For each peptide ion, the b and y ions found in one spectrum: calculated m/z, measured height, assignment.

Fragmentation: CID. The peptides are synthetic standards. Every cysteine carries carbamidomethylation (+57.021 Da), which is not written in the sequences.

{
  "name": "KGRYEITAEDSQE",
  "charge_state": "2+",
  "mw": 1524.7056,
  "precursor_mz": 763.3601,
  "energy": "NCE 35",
  "mass_to_charge": [276.119,342.225,363.151,374.211,460.253,478.178,505.288,524.775,582.288,607.221,625.804,634.331,678.258,689.833,699.313,747.415,779.305,848.462,892.389,919.500,1021.432,1048.542,1163.569,1184.495,1250.601,1340.596,1378.660,1397.618],
  "rel_int": [54,30,162,6,106,60,54,119,569,119,243,562,102,798,88,571,108,164,97,400,18,608,999,20,201,25,10,232],
  "ion": ["y2","b3","y3","b6 2+","b8 2+","y4","b4","b9 2+","b10 2+","y5","b11 2+","b5","y6","b12 2+","y12 2+","b6","y7","b7","y8","b8","y9","b9","b10","y10","b11","y11","b12","y12"]
}

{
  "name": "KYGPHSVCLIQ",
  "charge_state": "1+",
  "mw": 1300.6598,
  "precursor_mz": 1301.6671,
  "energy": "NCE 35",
  "mass_to_charge": [446.240,533.275,583.299,632.344,670.331,719.376,769.399,856.435,929.430,953.487,1010.509,1042.514,1155.598,1173.572],
  "rel_int": [5,6,5,7,3,9,16,2,5,1,11,267,999,93],
  "ion": ["b4","y4","b5","y5","b6","y6","b7","y7","b8","y8","y9","b9","b10","y10"]
}

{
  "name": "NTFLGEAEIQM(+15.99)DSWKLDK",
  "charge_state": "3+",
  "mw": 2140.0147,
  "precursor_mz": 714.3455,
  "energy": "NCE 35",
  "mass_to_charge": [216.098,252.163,262.140,345.203,363.166,375.224,388.719,446.232,476.250,503.319,519.750,533.272,583.779,640.321,662.314,689.398,704.842,733.352,740.361,776.430,804.882,833.393,862.394,889.935,891.457,963.469,975.478,997.962,1013.993,1038.492,1103.537,1166.551,1250.572,1279.635,1408.678,1638.710,1665.779],
  "rel_int": [38,1,5,73,84,11,9,4,50,7,8,4,14,35,7,9,47,1,91,8,61,931,5,808,349,999,4,6,10,7,1,2,1,1,1,1,1],
  "ion": ["b2","y4 2+","y2","y5 2+","b3","y3","y6 2+","y7 2+","b4","y4","y8 2+","b5","y9 2+","y10 2+","b6","y5","y11 2+","b7","y12 2+","y6","y13 2+","y14 2+","b8","y15 2+","y7","y16 2+","b9","b17 2+","y17 2+","y8","b10","y9","b11","y10","y11","b14","y14"]
}

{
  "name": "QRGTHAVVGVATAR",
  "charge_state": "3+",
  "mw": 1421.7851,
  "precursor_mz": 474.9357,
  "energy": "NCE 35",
  "mass_to_charge": [143.087,175.119,246.156,259.158,285.167,287.669,290.651,326.170,337.203,342.188,347.204,375.704,386.737,418.241,422.256,425.238,443.236,453.749,490.785,503.283,517.309,538.802,569.820,574.331,580.295,589.325,624.844,651.332,673.399,750.401,772.468,843.505,849.469,906.490,1005.559,1081.611],
  "rel_int": [4,16,26,15,6,1,211,839,27,3,78,999,11,208,21,526,20,364,8,154,160,102,10,883,115,25,9,73,661,42,157,32,4,4,1,1],
  "ion": ["b2 2+","y1","y2","y5 2+","b2","y6 2+","b5 2+","b6 2+","y7 2+","b3","y3","b7 2+","y8 2+","y4","y9 2+","b8 2+","b4","b9 2+","y10 2+","b10 2+","y5","b11 2+","y12 2+","y6","b5","b12 2+","b13 2+","b6","y7","b7","y8","y9","b8","b9","b10","y11"]
}

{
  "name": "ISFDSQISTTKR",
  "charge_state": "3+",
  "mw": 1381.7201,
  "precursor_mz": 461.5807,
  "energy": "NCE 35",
  "mass_to_charge": [175.119,201.123,253.158,296.674,303.214,348.192,353.216,404.262,417.246,518.275,550.251,591.809,592.341,604.812,635.325,678.309,705.425,791.393,1080.521],
  "rel_int": [5,71,3,3,25,8,27,7,8,92,1,999,999,11,677,6,7,2,1],
  "ion": ["y1","b2","y4 2+","y5 2+","y2","b3","y6 2+","y3","y7 2+","y9 2+","b5","y10 2+","y5","b11 2+","y11 2+","b6","y6","b7","b10"]
}